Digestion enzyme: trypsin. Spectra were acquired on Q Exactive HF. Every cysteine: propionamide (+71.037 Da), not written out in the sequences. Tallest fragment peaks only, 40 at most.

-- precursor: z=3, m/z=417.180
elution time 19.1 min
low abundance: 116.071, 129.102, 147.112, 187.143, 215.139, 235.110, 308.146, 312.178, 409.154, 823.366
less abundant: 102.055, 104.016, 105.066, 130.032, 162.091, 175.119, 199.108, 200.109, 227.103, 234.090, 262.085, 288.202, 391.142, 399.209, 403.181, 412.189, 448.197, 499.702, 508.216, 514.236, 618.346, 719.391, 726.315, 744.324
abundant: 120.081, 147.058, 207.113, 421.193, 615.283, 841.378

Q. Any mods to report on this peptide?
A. Negative.

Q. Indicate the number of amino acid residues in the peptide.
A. 10 residues.

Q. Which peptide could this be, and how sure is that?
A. FSCPETDSHR
Estimated probability: 99%

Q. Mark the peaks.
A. 102.06 = Imm-E, 120.08 = Imm-F, 175.12 = y1, 199.11 = int. PE-CO, 200.11 = y3 2+, 207.11 = a2, 227.10 = int. PE, 234.09 = int. SC-CO, 235.11 = b2, 262.09 = int. SC, 308.15 = y5 2+, 312.18 = y2, 391.14 = b3-H2O, 399.21 = y3, 409.15 = b3, 412.19 = y7-H2O 2+, 421.19 = y7 2+, 499.70 = y8-NH3 2+, 508.22 = y8 2+, 514.24 = y4, 615.28 = y5, 726.32 = y6-H2O, 744.32 = y6, 823.37 = y7-H2O, 841.38 = y7

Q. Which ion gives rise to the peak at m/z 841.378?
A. Assignment for m/z 841.378: y7, i.e. the last 7 residues (PETDSHR), charge 1+.

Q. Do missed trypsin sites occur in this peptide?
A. No.